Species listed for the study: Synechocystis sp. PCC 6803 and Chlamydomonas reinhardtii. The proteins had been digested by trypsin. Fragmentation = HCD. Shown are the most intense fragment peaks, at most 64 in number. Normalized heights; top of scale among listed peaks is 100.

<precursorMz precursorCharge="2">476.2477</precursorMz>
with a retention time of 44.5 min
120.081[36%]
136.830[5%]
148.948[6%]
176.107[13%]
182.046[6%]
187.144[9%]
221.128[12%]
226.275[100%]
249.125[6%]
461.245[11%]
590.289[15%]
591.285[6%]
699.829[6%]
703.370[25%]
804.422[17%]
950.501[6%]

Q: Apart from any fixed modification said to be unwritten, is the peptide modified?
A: None to report.

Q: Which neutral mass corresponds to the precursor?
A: Evaluating 2 × (m/z − 1.00728) gives 950.481 Da.

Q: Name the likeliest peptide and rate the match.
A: FTIENATR (prob. 95%)

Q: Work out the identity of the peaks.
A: 120.081 imm F; 221.128 a2; 249.125 b2; 461.245 y4; 590.289 y5; 703.370 y6; 804.422 y7